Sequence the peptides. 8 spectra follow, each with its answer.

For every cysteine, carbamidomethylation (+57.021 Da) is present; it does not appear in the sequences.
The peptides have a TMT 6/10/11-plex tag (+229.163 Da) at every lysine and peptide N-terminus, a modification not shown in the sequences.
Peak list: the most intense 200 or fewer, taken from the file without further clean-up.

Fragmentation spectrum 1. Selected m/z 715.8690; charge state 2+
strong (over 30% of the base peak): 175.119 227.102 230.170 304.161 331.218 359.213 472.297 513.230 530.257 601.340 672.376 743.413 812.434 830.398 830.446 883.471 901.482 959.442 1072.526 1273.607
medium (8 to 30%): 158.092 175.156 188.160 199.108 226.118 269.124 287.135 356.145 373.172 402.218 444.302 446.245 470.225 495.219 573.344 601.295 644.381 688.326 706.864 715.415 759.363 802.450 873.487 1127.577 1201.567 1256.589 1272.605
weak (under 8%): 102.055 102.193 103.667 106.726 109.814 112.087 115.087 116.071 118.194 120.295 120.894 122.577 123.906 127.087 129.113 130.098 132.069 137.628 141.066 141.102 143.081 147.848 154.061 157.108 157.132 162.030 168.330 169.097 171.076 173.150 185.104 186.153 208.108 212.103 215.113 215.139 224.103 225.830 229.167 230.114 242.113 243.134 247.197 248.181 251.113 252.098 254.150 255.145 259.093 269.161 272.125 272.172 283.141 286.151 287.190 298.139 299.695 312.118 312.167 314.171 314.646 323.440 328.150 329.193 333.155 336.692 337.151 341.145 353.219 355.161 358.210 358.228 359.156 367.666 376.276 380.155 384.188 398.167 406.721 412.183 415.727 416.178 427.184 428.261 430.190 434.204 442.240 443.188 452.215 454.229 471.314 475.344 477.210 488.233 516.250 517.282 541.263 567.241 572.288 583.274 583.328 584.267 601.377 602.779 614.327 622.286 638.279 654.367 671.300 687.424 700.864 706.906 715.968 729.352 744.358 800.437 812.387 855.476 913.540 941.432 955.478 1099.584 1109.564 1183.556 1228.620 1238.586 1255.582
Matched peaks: 175.119 y1 | 304.161 y2 | 530.257 y4 | 601.295 y5 | 688.326 y6 | 759.363 y7 | 830.398 y8 | 959.442 y9 | 1072.526 y10 | 359.213 b1 | 472.297 b2 | 601.340 b3 | 672.376 b4 | 743.413 b5 | 830.446 b6 | 901.482 b7 | 1127.577 b9 | 157.108 y1-H2O | 158.092 y1-NH3 | 286.151 y2-H2O | 287.135 y2-NH3 | 416.178 y3-NH3 | 513.230 y4-NH3 | 584.267 y5-NH3 | 671.300 y6-NH3 | 812.387 y8-H2O | 941.432 y9-H2O | 583.328 b3-H2O | 654.367 b4-H2O | 812.434 b6-H2O | 883.471 b7-H2O | 1109.564 b9-H2O | 331.218 a1 | 444.302 a2 | 573.344 a3 | 644.381 a4 | 715.415 a5 | 802.450 a6 | 873.487 a7 | 1099.584 a9 | 706.864 parent-H2O^2 | 115.087 internal AA-CO | 141.102 internal AP-CO | 143.081 internal AA | 169.097 internal AP | 199.108 internal PE-CO | 212.103 internal AAS-H2O | 215.139 internal LE-CO | 227.102 internal PE | 230.114 internal AAS | 243.134 internal LE | 259.093 internal EE | 272.125 internal EAA | 298.139 internal APE | 314.171 internal LEA | 356.145 internal PEE | 359.156 internal EAAS | 427.184 internal APEE | 102.055 imm E | 112.087 imm R-NH3 | 129.113 imm R | 230.170 whole tag
Possible peptides:
- ELEAASAPEER	0.99
Molecular formula: C57[13C]4H100N15[15N]O23 | Theoretical neutral mass: 1429.7252 Da | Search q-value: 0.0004 | Protein match: Eukaryotic translation initiation factor 4 gamma 3 (Eif4g3, Q80XI3) | Residues: 856-866 | Observed mass: 1429.723 Da | Order taken from the database: P8-E9

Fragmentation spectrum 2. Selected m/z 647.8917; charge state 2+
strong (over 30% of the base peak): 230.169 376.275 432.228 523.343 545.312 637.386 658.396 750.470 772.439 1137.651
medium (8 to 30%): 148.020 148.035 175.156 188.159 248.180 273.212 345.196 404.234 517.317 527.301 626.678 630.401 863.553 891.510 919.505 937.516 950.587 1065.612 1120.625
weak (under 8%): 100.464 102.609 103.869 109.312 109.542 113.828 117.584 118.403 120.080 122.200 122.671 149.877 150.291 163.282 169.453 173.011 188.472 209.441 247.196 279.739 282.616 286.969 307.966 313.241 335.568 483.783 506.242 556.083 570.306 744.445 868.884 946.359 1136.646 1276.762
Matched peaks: 376.275 y1 | 523.343 y2 | 637.386 y3 | 750.470 y4 | 863.553 y5 | 950.587 y6 | 345.196 b1 | 432.228 b2 | 545.312 b3 | 658.396 b4 | 772.439 b5 | 919.505 b6 | 527.301 b3-H2O | 404.234 a2 | 517.317 a3 | 630.401 a4 | 744.445 a5 | 891.510 a6 | 120.080 imm F | 230.169 whole tag
Possible peptides:
- DSLINFK	0.99
Molecular formula: C54[13C]8H101N11[15N]2O16 | Theoretical neutral mass: 1293.7698 Da | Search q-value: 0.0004 | Protein match: TBC1 domain family member 9B (Tbc1d9b, Q5SVR0) | Residues: 897-903 | Observed mass: 1293.769 Da | Order taken from the database: none

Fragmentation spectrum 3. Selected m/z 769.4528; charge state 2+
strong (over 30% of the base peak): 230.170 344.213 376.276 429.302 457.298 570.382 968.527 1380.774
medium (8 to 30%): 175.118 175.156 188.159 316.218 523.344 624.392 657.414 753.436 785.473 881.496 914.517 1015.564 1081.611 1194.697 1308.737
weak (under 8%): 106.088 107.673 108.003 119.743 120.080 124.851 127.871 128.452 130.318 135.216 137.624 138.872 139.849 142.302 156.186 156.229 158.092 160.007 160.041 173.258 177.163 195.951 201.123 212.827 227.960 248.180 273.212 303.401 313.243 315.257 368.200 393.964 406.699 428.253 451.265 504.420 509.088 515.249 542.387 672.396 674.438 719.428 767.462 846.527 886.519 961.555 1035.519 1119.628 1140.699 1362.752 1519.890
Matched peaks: 376.276 y1 | 523.344 y2 | 624.392 y3 | 753.436 y4 | 881.496 y5 | 968.527 y6 | 1081.611 y7 | 1194.697 y8 | 344.213 b1 | 457.298 b2 | 570.382 b3 | 657.414 b4 | 785.473 b5 | 914.517 b6 | 1015.564 b7 | 767.462 b5-H2O | 316.218 a1 | 429.302 a2 | 542.387 a3 | 886.519 a6 | 201.123 internal IS | 120.080 imm F | 230.170 whole tag
Possible peptides:
- NLISQETFK	0.99
Molecular formula: C64[13C]8H118N14[15N]2O20 | Theoretical neutral mass: 1536.8917 Da | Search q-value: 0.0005 | Observed mass: 1536.891 Da | Order taken from the database: none

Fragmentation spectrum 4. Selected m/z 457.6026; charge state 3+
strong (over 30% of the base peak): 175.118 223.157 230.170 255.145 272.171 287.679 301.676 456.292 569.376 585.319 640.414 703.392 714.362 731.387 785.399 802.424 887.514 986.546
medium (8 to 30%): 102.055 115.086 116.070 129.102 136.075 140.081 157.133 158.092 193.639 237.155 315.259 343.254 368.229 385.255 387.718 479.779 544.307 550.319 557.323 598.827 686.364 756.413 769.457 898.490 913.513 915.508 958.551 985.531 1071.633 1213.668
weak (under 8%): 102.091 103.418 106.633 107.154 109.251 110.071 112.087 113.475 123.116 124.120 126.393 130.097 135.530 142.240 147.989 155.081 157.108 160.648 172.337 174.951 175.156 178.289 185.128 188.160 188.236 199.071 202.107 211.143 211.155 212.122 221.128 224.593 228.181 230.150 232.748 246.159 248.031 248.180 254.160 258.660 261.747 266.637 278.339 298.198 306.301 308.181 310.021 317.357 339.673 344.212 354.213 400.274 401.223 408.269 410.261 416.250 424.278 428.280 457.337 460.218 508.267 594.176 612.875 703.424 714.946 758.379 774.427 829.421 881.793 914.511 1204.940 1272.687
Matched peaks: 175.118 y1 | 272.171 y2 | 385.255 y3 | 569.376 y5 | 640.414 y6 | 769.457 y7 | 898.490 y8 | 985.531 y9 | 193.639 b1^2 | 237.155 b2^2 | 301.676 b3^2 | 731.387 b4 | 802.424 b5 | 915.508 b6 | 986.546 b7 | 550.319 b8^2 | 157.108 y1-H2O | 158.092 y1-NH3 | 254.160 y2-H2O | 255.145 y2-NH3 | 368.229 y3-NH3 | 585.319 b3-NH3 | 714.362 b4-NH3 | 785.399 b5-NH3 | 703.392 a4 | 774.427 a5 | 887.514 a6 | 958.551 a7 | 157.133 internal AL-CO | 185.128 internal AL | 211.143 internal LP | 102.055 imm E | 112.087 imm R-NH3 | 230.170 whole tag
Possible peptides:
- RSEEALALPR	0.99
Molecular formula: C56[13C]4H104N17[15N]O18 | Theoretical neutral mass: 1369.7881 Da | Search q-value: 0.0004 | Protein match: Bifunctional epoxide hydrolase 2 (Ephx2, P34914) | Residues: 25-34 | Observed mass: 1369.786 Da | Order taken from the database: none

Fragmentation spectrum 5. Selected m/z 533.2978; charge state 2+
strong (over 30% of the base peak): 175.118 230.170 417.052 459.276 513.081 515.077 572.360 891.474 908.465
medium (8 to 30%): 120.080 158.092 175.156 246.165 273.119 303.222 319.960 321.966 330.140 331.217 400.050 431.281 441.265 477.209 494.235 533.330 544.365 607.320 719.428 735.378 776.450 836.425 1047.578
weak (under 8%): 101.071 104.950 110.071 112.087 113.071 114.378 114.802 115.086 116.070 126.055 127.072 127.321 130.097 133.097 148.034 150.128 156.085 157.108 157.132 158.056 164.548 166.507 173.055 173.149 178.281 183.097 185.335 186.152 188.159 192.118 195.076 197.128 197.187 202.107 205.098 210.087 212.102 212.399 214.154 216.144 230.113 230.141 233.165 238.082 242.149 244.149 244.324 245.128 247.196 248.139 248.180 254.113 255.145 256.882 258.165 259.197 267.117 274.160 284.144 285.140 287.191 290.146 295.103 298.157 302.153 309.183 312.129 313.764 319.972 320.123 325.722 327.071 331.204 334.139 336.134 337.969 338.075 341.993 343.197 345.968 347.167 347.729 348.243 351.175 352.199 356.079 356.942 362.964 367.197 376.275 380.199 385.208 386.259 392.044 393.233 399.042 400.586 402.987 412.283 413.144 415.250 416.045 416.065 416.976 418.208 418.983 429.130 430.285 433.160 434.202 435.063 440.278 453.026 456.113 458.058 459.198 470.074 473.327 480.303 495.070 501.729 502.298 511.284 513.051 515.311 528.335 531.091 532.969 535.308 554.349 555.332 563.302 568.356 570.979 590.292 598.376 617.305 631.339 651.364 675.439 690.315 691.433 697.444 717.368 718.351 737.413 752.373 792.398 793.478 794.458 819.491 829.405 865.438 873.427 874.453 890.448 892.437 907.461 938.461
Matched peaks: 175.118 y1 | 290.146 y2 | 347.167 y3 | 494.235 y4 | 607.320 y5 | 735.378 y6 | 331.217 b1 | 459.276 b2 | 572.360 b3 | 719.428 b4 | 776.450 b5 | 891.474 b6 | 157.108 y1-H2O | 158.092 y1-NH3 | 273.119 y2-NH3 | 330.140 y3-NH3 | 477.209 y4-NH3 | 590.292 y5-NH3 | 717.368 y6-H2O | 718.351 y6-NH3 | 441.265 b2-H2O | 554.349 b3-H2O | 555.332 b3-NH3 | 874.453 b6-NH3 | 303.222 a1 | 431.281 a2 | 544.365 a3 | 691.433 a4 | 173.055 internal GD | 205.098 internal FG | 214.154 internal QI-CO | 242.149 internal QI | 320.123 internal FGD | 101.071 imm Q | 112.087 imm R-NH3 | 120.080 imm F | 230.170 whole tag
Possible peptides:
- TQIFGDR	0.99
Molecular formula: C44[13C]4H77N12[15N]O14 | Theoretical neutral mass: 1064.5817 Da | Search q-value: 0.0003 | Protein match: Protein argonaute-2 (Ago2, Q8CJG0) | Residues: 85-91 | Observed mass: 1064.581 Da | Order taken from the database: none

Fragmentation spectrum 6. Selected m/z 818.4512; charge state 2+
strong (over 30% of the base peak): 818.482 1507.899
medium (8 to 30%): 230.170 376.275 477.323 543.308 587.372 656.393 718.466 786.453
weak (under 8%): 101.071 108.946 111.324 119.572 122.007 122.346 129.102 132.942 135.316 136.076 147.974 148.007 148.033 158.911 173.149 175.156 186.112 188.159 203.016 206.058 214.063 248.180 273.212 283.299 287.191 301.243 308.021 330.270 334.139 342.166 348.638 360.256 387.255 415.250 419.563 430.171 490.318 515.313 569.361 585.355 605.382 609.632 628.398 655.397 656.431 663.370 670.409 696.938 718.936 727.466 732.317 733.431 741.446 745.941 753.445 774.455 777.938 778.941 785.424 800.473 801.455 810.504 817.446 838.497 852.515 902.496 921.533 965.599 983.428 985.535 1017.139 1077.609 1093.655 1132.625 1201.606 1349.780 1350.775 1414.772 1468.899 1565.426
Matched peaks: 376.275 y1 | 490.318 y2 | 587.372 y3 | 287.191 b1 | 415.250 b2 | 543.308 b3 | 656.393 b4 | 902.496 b6 | 569.361 y3-H2O | 670.409 y4-CH4SO | 817.446 y5-CH4SO | 838.497 b6-CH4SO | 985.535 b7-CH4SO | 387.255 a2 | 515.313 a3 | 628.398 a4 | 786.453 parent-CH4SO^2 | 101.071 imm Q | 230.170 whole tag
Possible peptides:
- GQQLVM(+15.99)M(+15.99)PNK	0.99
Molecular formula: C64[13C]8H124N16[15N]2O20S2 | Theoretical neutral mass: 1634.8890 Da | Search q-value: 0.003 | Observed mass: 1634.888 Da | Order taken from the database: V5-M6

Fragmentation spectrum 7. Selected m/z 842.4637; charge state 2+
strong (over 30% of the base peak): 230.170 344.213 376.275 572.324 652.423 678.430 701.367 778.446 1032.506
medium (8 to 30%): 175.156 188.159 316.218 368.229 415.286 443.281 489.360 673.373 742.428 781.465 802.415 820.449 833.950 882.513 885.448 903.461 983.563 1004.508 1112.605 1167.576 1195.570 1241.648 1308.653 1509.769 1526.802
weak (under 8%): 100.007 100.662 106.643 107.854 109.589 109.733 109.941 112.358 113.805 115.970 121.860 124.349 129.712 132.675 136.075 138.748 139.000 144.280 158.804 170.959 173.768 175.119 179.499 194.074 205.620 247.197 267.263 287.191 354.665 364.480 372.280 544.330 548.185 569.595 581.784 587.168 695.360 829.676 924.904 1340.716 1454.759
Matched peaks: 376.275 y1 | 489.360 y2 | 652.423 y3 | 781.465 y4 | 882.513 y5 | 983.563 y6 | 1112.605 y7 | 1241.648 y8 | 1340.716 y9 | 344.213 b1 | 443.281 b2 | 572.324 b3 | 701.367 b4 | 802.415 b5 | 903.461 b6 | 1032.506 b7 | 1195.570 b8 | 1308.653 b9 | 885.448 b6-H2O | 316.218 a1 | 415.286 a2 | 544.330 a3 | 673.373 a4 | 1004.508 a7 | 1167.576 a8 | 833.950 parent-NH3^2 | 136.075 imm Y | 230.170 whole tag
Possible peptides:
- NVEETTEYLK	0.99
Molecular formula: C69[13C]8H124N14[15N]2O25 | Theoretical neutral mass: 1682.9133 Da | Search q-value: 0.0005 | Protein match: Utrophin (Utrn, E9Q6R7) | Residues: 2410-2419 | Observed mass: 1682.913 Da | Order taken from the database: none

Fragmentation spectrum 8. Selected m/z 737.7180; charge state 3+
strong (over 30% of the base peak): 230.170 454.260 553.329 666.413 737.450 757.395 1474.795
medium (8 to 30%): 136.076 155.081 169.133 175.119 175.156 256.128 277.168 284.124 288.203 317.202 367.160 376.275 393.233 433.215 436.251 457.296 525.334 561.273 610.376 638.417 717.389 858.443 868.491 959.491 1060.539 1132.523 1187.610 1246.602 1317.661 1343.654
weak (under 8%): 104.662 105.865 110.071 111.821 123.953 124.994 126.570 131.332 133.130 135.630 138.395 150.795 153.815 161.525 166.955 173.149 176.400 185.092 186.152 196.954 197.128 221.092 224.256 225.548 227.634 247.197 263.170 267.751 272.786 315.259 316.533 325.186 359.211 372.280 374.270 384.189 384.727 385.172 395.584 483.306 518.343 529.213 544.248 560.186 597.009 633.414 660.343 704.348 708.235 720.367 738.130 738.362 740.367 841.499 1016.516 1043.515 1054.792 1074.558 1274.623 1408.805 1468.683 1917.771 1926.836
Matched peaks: 175.119 y1 | 433.215 y4 | 561.273 y5 | 660.343 y6 | 757.395 y7 | 858.443 y8 | 959.491 y9 | 1060.539 y10 | 1246.602 y12 | 1343.654 y13 | 317.202 b1 | 454.260 b2 | 227.634 b2^2 | 553.329 b3 | 277.168 b3^2 | 666.413 b4 | 868.491 b6 | 544.248 y5-NH3 | 740.367 y7-NH3 | 1043.515 y10-NH3 | 436.251 b2-H2O | 525.334 a3 | 638.417 a4 | 155.081 internal PG | 169.133 internal PV-CO | 197.128 internal PV | 284.124 internal PGE | 325.186 internal PVQ | 385.172 internal PGET | 110.071 imm H | 230.170 whole tag
Possible peptides:
- SHVLAMPGETTTPVQGSNR	0.99
Molecular formula: C90[13C]4H156N27[15N]O31S | Theoretical neutral mass: 2210.1317 Da | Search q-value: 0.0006 | Protein match: Zinc finger CCCH-type antiviral protein 1 (Zc3hav1, Q3UPF5) | Residues: 516-534 | Observed mass: 2210.132 Da | Order taken from the database: A5-M6, G8-E9, G16-N18

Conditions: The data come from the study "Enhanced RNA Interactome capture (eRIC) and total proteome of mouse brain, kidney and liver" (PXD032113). The sample comes from Mus musculus. Organ cryosections UV-crosslinked (254 nm) or not, lysed, poly(A) RNPs captured on LNA2.T beads and RNase-eluted; SP3 digestion, TMT10plex labelling, high-pH fractionation; nano-LC C18 on Orbitrap Fusion Lumos, positive DDA. Digestion: trypsin. Acquisition was done on Orbitrap Fusion Lumos.